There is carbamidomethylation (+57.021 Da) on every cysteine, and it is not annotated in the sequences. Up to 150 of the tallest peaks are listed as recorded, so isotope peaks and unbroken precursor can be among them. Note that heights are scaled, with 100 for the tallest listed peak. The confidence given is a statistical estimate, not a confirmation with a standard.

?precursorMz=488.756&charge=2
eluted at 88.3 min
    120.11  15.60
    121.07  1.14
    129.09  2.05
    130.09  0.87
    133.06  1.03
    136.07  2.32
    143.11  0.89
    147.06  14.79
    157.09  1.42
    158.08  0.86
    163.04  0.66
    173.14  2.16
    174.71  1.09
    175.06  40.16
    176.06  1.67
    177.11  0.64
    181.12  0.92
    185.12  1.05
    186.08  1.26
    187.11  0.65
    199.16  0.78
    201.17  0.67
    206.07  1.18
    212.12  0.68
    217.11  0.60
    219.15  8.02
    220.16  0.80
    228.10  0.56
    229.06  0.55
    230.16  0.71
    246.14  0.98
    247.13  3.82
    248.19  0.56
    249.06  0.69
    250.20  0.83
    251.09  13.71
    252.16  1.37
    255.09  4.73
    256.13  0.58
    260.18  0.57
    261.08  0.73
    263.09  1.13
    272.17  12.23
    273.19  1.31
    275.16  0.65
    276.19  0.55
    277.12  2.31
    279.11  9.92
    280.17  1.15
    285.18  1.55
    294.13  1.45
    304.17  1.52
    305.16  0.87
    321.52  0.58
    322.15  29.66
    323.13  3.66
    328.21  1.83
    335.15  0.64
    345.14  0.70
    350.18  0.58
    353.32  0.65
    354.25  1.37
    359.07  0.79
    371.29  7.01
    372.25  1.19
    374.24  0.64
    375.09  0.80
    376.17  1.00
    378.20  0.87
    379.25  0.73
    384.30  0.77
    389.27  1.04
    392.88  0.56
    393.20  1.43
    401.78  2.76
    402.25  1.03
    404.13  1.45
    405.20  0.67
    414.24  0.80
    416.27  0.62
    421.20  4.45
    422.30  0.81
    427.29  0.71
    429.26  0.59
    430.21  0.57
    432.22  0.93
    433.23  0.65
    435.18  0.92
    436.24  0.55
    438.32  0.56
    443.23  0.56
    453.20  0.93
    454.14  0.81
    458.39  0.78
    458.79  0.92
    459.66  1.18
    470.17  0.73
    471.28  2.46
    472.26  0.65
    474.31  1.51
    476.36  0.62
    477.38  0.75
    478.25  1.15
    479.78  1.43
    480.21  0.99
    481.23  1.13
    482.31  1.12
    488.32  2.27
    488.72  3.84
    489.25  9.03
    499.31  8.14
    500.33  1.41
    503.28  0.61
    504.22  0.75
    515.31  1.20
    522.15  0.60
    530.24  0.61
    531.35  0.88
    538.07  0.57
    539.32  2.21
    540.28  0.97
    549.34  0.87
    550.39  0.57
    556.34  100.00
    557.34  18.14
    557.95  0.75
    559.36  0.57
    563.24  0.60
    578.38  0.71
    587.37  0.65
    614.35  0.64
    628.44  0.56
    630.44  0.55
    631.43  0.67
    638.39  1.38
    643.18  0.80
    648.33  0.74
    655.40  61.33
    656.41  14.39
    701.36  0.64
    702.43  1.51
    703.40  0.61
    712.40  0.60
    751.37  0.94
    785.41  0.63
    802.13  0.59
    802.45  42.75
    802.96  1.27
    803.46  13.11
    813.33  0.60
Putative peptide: (+43.01)-MFVGQVPR - strong, 90%
PTMs: carbamylation on the N-terminus | Calculated monoisotopic mass: 975.4960 Da | Cleavages seen: 6 of 7 | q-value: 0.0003 | Protein match: CUGBP Elav-like family member 1 (CELF1, Q92879) | Protein's organism: Homo sapiens | Precursor neutral mass: 975.497 Da | Stretches of unproven order: P7-R8
Ion assignments:
120.11 → immonium F
147.06 → a1
175.06 → b1 or y1
255.09 → y2-NH3
272.17 → y2
279.11 → y5^2
322.15 → b2
371.29 → y3
372.25 → y3 13C
401.78 → y7^2
421.20 → b3
422.30 → b3 13C
499.31 → y4
500.33 → y4 13C
539.32 → y5-NH3
540.28 → y5-NH3 13C
556.34 → y5
557.34 → y5 13C
655.40 → y6
656.41 → y6 13C
802.45 → y7

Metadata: Sample from Homo sapiens. The sample was digested using trypsin. Fragmentation was carried out by HCD, with Orbitrap Fusion Lumos as the instrument. Expect fragment mass errors of up to 0.5 m/z.